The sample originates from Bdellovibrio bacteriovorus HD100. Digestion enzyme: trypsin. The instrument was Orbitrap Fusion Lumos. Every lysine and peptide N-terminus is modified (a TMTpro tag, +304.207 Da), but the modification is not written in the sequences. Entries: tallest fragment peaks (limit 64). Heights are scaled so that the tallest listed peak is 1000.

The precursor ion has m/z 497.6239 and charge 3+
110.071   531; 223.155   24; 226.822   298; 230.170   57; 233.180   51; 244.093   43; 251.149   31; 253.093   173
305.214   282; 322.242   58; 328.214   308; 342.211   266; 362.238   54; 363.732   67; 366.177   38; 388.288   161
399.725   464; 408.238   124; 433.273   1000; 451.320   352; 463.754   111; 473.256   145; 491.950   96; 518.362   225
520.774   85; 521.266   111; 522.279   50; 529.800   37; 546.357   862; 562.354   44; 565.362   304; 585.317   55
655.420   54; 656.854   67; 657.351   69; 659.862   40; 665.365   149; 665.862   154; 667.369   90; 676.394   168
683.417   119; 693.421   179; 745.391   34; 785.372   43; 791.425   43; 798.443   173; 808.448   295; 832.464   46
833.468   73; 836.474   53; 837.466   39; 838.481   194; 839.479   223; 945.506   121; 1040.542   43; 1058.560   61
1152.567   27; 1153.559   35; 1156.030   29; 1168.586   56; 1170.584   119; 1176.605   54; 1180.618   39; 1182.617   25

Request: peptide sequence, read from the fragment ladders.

A neutral mass of 1489.850 Da follows from the precursor at m/z 497.6239 with charge 3+.

Series: y; read from: C-terminus; start: water plus a proton (19.018):
y1 451.320: +432.302 = K(+304.21)
y2 565.362: +114.042 = N
y3 693.421: +128.059 = Q
y4 808.448: +115.027 = D
y5 945.506: +137.058 = H
From the final y ion to the whole peptide (MH+): 545.35 = perhaps L/I + Q, after taking off the terminal +304.21 (order unknown)

Reading the b ions from the N-terminus, with a proton (1.007) as the start:
b1 433.273: +432.266 = Q with the terminal +304.21
b2 546.357: +113.084 = L/I
b3 683.417: +137.060 = H
b4 798.443: +115.026 = D
b6 1040.542: +242.099 = perhaps N + Q (order unknown)
MH+ less water exceeds the last b ion by 432.30, corresponding to K(+304.21)

The matching sequence is QIHDQNK, which has a calculated mass of 1489.850 Da. These steps cannot tell L from I.

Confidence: 99%
Identified fragments: Imm-H at 110.071; internal IH-CO at 223.155; internal DQ at 244.093; internal IH at 251.149; internal HD at 253.093; cleaved tag at 305.214; b3(2+) at 342.211; internal IHD at 366.177; b4(2+) at 399.725; b1 at 433.273; y1 at 451.320; b5(2+) at 463.754; y5(2+) at 473.256; parent-NH3(3+) at 491.950; a2 at 518.362; b6(2+) at 520.774; y6(2+) at 529.800; b2 at 546.357; y2 at 565.362; a3 at 655.420; y3-NH3 at 676.394; b3 at 683.417; y3 at 693.421; y4-NH3 at 791.425; b4 at 798.443; y4 at 808.448; y5 at 945.506; b6 at 1040.542